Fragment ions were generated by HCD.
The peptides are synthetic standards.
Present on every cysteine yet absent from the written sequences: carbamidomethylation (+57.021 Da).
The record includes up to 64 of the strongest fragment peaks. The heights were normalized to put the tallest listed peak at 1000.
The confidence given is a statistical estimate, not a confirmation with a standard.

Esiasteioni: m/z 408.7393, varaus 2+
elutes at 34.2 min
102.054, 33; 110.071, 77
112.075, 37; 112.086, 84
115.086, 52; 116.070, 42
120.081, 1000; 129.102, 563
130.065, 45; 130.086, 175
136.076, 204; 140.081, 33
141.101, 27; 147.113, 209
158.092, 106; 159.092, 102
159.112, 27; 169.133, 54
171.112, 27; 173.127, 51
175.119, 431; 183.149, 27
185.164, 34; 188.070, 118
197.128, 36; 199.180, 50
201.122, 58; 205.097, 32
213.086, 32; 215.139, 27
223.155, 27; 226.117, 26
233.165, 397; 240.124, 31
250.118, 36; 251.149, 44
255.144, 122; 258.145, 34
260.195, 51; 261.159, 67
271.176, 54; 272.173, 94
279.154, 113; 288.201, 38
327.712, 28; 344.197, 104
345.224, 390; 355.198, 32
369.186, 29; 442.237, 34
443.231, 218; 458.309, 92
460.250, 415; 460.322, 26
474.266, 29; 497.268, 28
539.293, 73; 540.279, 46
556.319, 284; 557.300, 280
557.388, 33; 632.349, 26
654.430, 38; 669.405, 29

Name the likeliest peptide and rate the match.
LFPNGLR (good, 85%)

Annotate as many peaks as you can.
y1 at 175.119, y2 at 288.201, y3 at 345.224, y5 at 556.319, b2 at 261.159, y1-NH3 at 158.092, y2-NH3 at 271.176, y4-NH3 at 442.237, y5-NH3 at 539.293, a2 at 233.165, GL internal at 171.112, immonium R-NH3 at 112.086, immonium F at 120.081

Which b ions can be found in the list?
b2.

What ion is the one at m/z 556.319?
m/z 556.319 is assigned as y5, that is, the last 5 residues (PNGLR), charge 1+.